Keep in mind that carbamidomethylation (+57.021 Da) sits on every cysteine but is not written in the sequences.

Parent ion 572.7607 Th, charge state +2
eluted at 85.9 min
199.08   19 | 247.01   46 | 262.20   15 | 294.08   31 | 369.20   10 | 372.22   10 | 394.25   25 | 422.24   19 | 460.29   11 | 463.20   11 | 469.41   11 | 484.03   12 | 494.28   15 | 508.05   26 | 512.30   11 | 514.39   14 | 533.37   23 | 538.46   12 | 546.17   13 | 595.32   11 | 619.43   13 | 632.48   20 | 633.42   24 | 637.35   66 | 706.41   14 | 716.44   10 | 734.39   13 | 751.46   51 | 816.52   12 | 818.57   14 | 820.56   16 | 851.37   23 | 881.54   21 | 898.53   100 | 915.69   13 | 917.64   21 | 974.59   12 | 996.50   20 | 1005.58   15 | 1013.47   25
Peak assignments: y2 +FK at 294.08; y3 +Q at 422.24; y5 +SQ at 637.35; y6 +N at 751.46; y7 +F at 898.53; y8 +D at 1013.47; b2 +MD at 247.01; b3 +F at 394.25; b4 +N at 508.05; b5 +S at 595.32; b7 +QQ at 851.37; y4-NH3 at 533.37; y6-NH3 at 734.39; y8-NH3 at 996.50
Peptide: MDFNSQQFK 99%
PTMs: none
Monoisotopic mass: 1143.5019 Da
Precursor error: +4.3 ppm
Matched intensity: 56%
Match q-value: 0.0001
Measured neutral mass: 1143.507 Da
Order not shown by the fragments: F8-K9

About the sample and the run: The analysed material came from Leishmania donovani. Mid-log promastigotes lysed in SDS/urea buffer; S-Trap trypsin digestion or short-run SDS-PAGE in-gel digestion with trypsin or chymotrypsin; C18 desalting; nanoLC (180 min gradient, C18) on LTQ-Orbitrap Velos Pro, top-20 DDA with dynamic exclusion. Experimental condition: strain: HU3; material: promastigote cells; time: mid-logarithmic growth phase; medium: RPMI with 10% fetal bovine serum and hemin. The proteins underwent trypsin digestion. Run on LTQ Orbitrap Velos. Fragment tolerance: 0.5 m/z.